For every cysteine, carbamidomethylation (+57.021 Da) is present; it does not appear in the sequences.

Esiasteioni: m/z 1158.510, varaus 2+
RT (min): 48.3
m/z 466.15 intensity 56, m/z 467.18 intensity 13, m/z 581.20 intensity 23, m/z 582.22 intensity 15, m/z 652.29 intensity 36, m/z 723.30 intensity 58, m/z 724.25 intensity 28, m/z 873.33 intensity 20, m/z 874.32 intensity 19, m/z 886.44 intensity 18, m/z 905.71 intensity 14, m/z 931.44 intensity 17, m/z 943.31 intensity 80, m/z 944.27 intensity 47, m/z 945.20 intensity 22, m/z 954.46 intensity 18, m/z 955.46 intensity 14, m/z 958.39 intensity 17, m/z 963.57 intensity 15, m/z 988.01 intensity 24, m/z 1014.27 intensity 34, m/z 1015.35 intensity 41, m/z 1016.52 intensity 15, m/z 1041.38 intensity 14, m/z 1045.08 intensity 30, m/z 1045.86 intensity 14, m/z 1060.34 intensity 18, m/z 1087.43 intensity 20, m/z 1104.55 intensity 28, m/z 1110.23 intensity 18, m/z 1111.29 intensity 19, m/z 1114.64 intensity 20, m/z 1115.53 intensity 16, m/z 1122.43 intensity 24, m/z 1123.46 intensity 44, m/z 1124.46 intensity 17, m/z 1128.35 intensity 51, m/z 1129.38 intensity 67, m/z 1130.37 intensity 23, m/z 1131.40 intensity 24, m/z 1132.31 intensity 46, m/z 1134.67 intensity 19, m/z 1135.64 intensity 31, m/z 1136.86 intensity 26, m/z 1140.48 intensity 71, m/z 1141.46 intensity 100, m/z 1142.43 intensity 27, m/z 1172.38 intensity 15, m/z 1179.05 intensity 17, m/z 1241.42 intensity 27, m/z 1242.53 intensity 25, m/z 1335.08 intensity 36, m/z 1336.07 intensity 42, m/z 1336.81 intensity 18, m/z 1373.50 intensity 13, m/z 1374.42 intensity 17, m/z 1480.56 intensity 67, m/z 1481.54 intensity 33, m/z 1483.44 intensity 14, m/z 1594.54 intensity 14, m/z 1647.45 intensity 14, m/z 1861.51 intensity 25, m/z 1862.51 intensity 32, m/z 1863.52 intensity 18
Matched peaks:
mz,ion
466.15,y4+
581.20,y5+
652.29,y6+
723.30,y7+
886.44,y8+
943.31,y9+
1014.27,y10+
1128.35,y11+
1241.42,y12+
1861.51,y17+
931.44,y17++
988.01,y18++
1045.08,y19++
1373.50,b12+
1111.29,y11-NH3+
1647.45,b15-NH3+
467.18,y4+ isotope
724.25,y7+ isotope
944.27,y9+ isotope
1242.53,y12+ isotope
1862.51,y17+ isotope
Proposed peptides:
1. LNNIGCCNELNAGYAADGYAR (very high, 99%)
Chemical formula: C95H146N30O34S2; Intensity explained: 36%; Bonds covered: 12 of 20; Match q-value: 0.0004; Residues the ladder does not order: L1-N2, G5-E9, G18-R21

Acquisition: The protease here was trypsin. Fragmentation mode: CID. MS2 resolution: low (0.5 m/z tolerance).